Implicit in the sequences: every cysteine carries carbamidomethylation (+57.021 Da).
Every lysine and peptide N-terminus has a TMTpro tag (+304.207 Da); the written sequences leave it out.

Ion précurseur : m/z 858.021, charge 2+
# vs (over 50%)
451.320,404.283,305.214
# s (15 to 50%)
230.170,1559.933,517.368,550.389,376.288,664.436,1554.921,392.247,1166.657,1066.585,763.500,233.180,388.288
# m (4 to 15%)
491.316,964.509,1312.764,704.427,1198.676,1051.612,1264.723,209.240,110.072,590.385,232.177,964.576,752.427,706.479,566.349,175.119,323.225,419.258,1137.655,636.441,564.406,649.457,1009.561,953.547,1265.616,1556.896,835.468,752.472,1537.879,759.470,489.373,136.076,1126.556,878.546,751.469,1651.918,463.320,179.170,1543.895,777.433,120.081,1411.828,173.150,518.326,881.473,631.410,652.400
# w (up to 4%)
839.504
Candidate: VLFSSNGGVVK, probability 0.99
Monoisotopic mass: 1714.0275 Da
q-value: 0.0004
Protein's organism: Homo sapiens
Order taken from the database: S5-N6
Matched peaks: immonium F at 120.08, whole tag at 305.21, a1 at 376.29, b1 at 404.28, y1 at 451.32, a2 at 489.37, b2 at 517.37, y2 at 550.39, a3 at 636.44, y3 at 649.46, b3 at 664.44, y4 at 706.48, b4 at 751.47, y5 at 763.50, y7 at 964.58, b7 at 1009.56, y8 at 1051.61, b8 at 1066.59, y9 at 1198.68, b10 at 1264.72

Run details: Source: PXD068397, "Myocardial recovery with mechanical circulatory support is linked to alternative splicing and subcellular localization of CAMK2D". Sample source (organism): Homo sapiens. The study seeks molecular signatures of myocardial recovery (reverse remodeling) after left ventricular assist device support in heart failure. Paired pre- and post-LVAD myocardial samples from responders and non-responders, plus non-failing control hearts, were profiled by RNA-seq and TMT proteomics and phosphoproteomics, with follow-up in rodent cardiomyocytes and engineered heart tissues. Protease: trypsin. The spectra were recorded on Q Exactive HF-X. Charge deconvolution was applied to those fragments whose charge was readable.